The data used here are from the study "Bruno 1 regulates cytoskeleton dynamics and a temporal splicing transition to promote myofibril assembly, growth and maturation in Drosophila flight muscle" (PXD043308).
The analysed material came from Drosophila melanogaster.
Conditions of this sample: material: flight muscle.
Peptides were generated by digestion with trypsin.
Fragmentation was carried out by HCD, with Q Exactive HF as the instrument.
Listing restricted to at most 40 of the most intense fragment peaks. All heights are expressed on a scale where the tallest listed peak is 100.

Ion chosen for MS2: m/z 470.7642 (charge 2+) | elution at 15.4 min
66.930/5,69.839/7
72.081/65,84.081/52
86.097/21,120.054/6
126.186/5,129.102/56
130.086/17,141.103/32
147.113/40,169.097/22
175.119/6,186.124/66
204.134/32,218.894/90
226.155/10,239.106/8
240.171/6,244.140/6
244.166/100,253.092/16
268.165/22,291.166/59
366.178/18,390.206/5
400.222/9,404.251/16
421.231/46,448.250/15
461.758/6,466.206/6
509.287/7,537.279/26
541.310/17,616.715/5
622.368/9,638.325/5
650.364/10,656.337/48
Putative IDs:
1) VK[Carbamidomethyl]DHISGK (0.70)
2) anything else (0.30)
Precursor neutral mass: 939.514 Da
Annotated peaks:
66.930/5 [unknown],69.839/7 [unknown]
72.081/65 [V immonium],84.081/52 [K-NH3 immonium]
86.097/21 [L/I immonium],120.054/6 [unknown]
126.186/5 [unknown],129.102/56 [y1-H2O]
130.086/17 [y1-NH3],141.103/32 [unknown]
147.113/40 [y1],169.097/22 [unknown]
175.119/6 [unknown],186.124/66 [y2-H2O]
204.134/32 [y2],218.894/90 [unknown]
226.155/10 [unknown],239.106/8 [unknown]
240.171/6 [unknown],244.140/6 [unknown]
244.166/100 [unknown],253.092/16 [int(DH)]
268.165/22 [b2-NH3],291.166/59 [y3]
366.178/18 [int(DHI)],390.206/5 [unknown]
400.222/9 [b3],404.251/16 [y4]
421.231/46 [y7++],448.250/15 [unknown]
461.758/6 [p-H2O++],466.206/6 [unknown]
509.287/7 [a4],537.279/26 [b4]
541.310/17 [y5],616.715/5 [unknown]
622.368/9 [a5],638.325/5 [y6-H2O]
650.364/10 [b5],656.337/48 [y6]